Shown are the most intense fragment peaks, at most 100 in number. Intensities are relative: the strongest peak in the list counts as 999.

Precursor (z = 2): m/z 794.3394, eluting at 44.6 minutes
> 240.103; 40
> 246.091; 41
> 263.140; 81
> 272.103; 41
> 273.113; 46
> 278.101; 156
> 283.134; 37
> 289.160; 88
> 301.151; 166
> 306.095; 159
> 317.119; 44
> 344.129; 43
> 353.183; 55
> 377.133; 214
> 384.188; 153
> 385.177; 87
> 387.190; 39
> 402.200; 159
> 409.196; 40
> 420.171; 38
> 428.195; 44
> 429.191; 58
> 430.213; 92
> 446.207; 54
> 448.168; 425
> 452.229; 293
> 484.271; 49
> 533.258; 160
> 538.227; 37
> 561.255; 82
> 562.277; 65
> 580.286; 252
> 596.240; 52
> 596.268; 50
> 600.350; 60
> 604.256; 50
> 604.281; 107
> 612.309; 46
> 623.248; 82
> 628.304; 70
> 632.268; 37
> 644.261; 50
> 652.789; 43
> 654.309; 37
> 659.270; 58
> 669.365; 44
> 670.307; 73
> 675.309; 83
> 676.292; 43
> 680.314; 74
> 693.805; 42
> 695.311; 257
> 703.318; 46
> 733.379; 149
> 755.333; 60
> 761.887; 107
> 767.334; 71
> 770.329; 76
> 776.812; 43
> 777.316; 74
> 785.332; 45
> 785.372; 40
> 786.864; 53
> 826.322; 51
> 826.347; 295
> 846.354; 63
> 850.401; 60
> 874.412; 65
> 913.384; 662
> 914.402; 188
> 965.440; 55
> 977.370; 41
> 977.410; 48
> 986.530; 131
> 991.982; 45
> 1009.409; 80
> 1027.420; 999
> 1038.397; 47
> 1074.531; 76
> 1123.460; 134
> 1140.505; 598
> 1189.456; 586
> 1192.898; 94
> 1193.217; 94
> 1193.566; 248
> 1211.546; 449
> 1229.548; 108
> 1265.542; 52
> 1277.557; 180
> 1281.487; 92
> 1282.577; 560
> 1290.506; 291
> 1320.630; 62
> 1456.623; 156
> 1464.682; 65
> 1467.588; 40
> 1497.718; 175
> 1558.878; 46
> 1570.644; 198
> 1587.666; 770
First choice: MC(+71.04)AALNSMDQYGGR
Conf.: 0.99
Mods: propionamide on C2
Molecular formula: C63H102N20O22S3
Calculated mass: 1586.6640 Da
Mass error: +0.2 ppm
Cleavages seen: 11 of 13
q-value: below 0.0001
Organism: Homo sapiens
Neutral mass: 1586.664 Da
Identified fragments: 246.091 [internal C(+71.04)A], 278.101 [a2], 289.160 [y3], 306.095 [b2], 377.133 [b3], 420.171 [a4], 430.213 [internal C(+71.04)AAL], 446.207 [internal LNSM], 448.168 [b4], 452.229 [y4], 533.258 [a5], 561.255 [b5], 580.286 [y5], 695.311 [y6], 785.332 [precursor-H2O^2+], 826.347 [y7], 913.384 [y8], 1009.409 [y9-H2O], 1027.420 [y9], 1140.505 [y10], 1211.546 [y11], 1265.542 [y12-NH3], 1281.487 [b11-H2O], 1282.577 [y12], 1456.623 [y13], 1587.666 [precursor]

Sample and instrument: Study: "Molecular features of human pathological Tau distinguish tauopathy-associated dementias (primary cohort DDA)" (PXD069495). Sample source (organism): Homo sapiens. Recorded for this sample: material: cerebral cortex; clinical group: chronic traumatic encephalopathy; extract: sarkosyl-insoluble fraction. Digest: trypsin. What were the spectra measured on? timsTOF Pro.